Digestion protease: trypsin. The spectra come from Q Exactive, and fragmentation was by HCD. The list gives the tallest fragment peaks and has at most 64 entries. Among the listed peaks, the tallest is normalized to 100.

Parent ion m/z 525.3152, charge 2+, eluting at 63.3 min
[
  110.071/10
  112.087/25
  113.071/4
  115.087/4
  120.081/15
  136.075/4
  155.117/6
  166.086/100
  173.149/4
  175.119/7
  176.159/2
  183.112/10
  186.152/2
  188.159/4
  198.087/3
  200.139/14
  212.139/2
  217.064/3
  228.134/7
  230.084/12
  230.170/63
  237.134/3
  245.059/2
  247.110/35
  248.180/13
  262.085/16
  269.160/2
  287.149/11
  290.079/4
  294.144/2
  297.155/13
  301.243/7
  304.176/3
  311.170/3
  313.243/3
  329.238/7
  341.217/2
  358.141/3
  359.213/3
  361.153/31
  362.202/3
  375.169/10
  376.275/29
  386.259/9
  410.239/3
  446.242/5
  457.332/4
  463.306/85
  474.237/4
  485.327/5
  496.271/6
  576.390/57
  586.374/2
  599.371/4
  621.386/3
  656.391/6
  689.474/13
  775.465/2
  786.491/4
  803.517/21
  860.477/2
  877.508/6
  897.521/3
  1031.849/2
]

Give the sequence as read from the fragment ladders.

Precursor (2+) at m/z 525.3152: neutral mass 1048.616 Da.

From the C-terminus, the y series, with water plus one proton (19.018) as its origin:
y1 376.275: +357.257 = K(+229.16)
y2 463.306: +87.031 = S
y3 576.390: +113.084 = L/I
y4 689.474: +113.084 = L/I
y5 803.517: +114.043 = N
Beyond the last y ion, up to the whole peptide (MH+): 246.11 = a gap that fits M(+15.99) + V (order open)

Reading the b ions from the N-terminus, with a proton (1.007) as the start:
b2 247.110: +246.103 = a gap that fits M(+15.99) + V (order open)
b3 361.153: +114.043 = N
b4 474.237: +113.084 = L/I
Between the last b ion and the whole peptide (MH+ - H2O): 557.38 = a gap, not read here

Reading, N- to C-terminus: [gap 246.103]NLLSK[TMT6plex] (unresolved stretches are given as masses). Each L may be isoleucine.

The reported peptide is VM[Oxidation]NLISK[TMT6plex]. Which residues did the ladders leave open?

- VM[Oxidation]: calculated 246.104, observed 246.103
Total: 1048.615 Da calculated, 1048.616 Da from the precursor.

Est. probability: 99%
Matched peaks:
183.112  b2-CH4SO
230.170  cleaved tag
247.110  b2
297.155  b3-CH4SO
341.217  internal-NLI
361.153  b3
375.169  internal-M[Oxidation]NL
376.275  y1
410.239  b4-CH4SO
446.242  a4
463.306  y2
474.237  b4
576.390  y3
689.474  y4
786.491  y5-NH3
803.517  y5